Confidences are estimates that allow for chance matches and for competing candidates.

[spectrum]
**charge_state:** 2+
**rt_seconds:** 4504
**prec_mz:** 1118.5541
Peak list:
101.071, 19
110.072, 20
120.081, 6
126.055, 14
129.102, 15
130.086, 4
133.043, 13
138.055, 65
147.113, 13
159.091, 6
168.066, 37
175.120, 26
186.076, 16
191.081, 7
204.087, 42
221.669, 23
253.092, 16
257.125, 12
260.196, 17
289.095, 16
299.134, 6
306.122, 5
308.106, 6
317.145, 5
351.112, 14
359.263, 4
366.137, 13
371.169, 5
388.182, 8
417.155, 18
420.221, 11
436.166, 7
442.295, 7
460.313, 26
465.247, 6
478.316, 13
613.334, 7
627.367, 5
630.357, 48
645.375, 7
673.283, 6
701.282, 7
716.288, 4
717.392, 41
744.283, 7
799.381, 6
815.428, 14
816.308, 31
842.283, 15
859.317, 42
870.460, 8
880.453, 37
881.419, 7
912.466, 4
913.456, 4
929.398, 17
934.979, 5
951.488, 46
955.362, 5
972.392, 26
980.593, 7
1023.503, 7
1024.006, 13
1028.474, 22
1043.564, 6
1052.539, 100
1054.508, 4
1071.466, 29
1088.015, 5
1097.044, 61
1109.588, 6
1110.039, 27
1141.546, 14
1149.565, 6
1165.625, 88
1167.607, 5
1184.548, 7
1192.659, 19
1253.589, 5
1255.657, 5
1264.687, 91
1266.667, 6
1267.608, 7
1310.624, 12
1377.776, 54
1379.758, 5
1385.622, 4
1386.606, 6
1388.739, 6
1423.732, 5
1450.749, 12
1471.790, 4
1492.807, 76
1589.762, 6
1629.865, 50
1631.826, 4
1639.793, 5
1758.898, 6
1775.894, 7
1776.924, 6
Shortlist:
1. (carb)-FC(cam)QQHDIVITAYSPLGTSR - 0.90
Modifications: carbamylation on the N-terminus and carbamidomethylation on C2
Formula: C97H150N28O31S
Monoisotopic mass: 2235.0743 Da
Intensity explained: 59%
Bond coverage: 14 of 18
Protein match: Aldo-keto reductase family 1 member D1 (AKR1D1, P51857)
Species: Homo sapiens
Measured neutral mass: 2235.094 Da
Order not fixed by the main ion series: P14-L15, G16-S18
Peak identities: 101.071 [imm Q], 110.072 [imm H], 120.081 [imm F], 133.043 [imm C(cam)], 175.120 [y1], 191.081 [b1], 253.092 [internal HD], 257.125 [internal QQ], 289.095 [internal C(cam)Q], 351.112 [b2], 417.155 [internal C(cam)QQ], 420.221 [y4], 465.247 [internal HDIV], 613.334 [y6-NH3], 630.357 [y6], 717.392 [y7], 744.283 [b5], 815.428 [y15²⁺], 842.283 [b6-NH3], 859.317 [b6], 870.460 [y16-H2O²⁺], 880.453 [y8], 934.979 [y17-NH3²⁺], 951.488 [y9], 955.362 [b7-NH3], 972.392 [b7], 1023.503 [y18²⁺], 1024.006 [y18²⁺+i], 1052.539 [y10], 1071.466 [b8], 1110.039 [precursor-NH3²⁺], 1165.625 [y11], 1184.548 [b9], 1264.687 [y12], 1267.608 [b10-H2O], 1377.776 [y13], 1492.807 [y14], 1629.865 [y15]

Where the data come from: The sample material stems from Homo sapiens. Sample conditions: material: liver tissue; method: LC-MS/MS, Q Exactive HF. The digestion used trypsin. The technique used to fragment the peptides was HCD.